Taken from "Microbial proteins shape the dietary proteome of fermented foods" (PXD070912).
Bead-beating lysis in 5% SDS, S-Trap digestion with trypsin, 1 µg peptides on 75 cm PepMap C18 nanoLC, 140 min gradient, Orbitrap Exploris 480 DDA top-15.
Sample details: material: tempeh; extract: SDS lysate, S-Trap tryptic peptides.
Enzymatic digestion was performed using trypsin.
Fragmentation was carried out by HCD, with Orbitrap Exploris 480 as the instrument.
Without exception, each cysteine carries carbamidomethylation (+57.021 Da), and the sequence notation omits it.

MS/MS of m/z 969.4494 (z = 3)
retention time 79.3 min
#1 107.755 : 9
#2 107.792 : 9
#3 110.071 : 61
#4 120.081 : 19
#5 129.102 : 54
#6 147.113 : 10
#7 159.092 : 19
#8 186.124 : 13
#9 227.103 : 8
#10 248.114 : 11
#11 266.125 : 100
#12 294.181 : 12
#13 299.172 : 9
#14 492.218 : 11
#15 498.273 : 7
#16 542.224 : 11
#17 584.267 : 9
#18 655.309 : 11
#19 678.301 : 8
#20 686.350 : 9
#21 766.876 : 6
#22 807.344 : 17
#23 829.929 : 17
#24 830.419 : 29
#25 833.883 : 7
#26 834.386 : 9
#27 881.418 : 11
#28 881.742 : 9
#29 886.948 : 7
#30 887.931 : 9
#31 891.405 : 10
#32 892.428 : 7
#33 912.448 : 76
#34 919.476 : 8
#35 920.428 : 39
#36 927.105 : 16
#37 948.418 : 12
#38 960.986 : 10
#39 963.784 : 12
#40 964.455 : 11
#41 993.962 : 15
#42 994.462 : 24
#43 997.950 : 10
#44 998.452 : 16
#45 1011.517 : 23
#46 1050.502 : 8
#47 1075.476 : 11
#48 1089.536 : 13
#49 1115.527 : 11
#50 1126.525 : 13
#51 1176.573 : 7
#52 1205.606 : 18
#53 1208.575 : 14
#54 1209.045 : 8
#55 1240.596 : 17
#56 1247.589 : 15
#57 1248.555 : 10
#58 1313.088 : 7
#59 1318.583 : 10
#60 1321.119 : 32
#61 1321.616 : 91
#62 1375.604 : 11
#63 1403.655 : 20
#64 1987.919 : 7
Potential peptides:
- AGHPEWELPDDAGKYNDVPESTGFFK	0.99
Mods: none; Formula: C132H184N32O43; Monoisotopic mass: 2905.3195 Da; Precursor error: +2.4 ppm; Share of listed intensity explained: 77%; Bond coverage: 17 of 25; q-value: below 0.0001; Order not fixed by the main ion series: A1-H3, P4-E5, P9-D10, N16-D17, P19-E20, S21-T22, G23-F24
Ions assigned:
| m/z | ion |
|---|---|
| 147.113 | y1 |
| 294.181 | y2 |
| 498.273 | y4 |
| 686.350 | y6 |
| 912.448 | y8 |
| 1011.517 | y9 |
| 1240.596 | y11 |
| 1403.655 | y12 |
| 830.419 | y15 2+ |
| 887.931 | y16 2+ |
| 993.962 | y18 2+ |
| 1050.502 | y19 2+ |
| 1321.119 | y23 2+ |
| 266.125 | b3 |
| 492.218 | b5 |
| 678.301 | b6 |
| 807.344 | b7 |
| 920.428 | b8 |
| 1318.583 | b12 |
| 1375.604 | b13 |
| 833.883 | b15 2+ |
| 948.418 | b17 2+ |
| 997.950 | b18 2+ |
| 129.102 | y1-H2O |
| 248.114 | b3-H2O |
| 892.428 | a8 |
| 963.784 | precursor-NH3 3+ |
| 186.124 | internal-GK |
| 227.103 | internal-PE |
| 542.224 | internal-PEWE |
| 584.267 | internal-PDDAGK |
| 655.309 | internal-PEWEL |
| 110.071 | imm H |
| 120.081 | imm F |
| 159.092 | imm W |
| 834.386 | b15 2+ iso1 |
| 994.462 | y18 2+ iso1 |
| 998.452 | b18 2+ iso1 |
| 1321.616 | y23 2+ iso1 |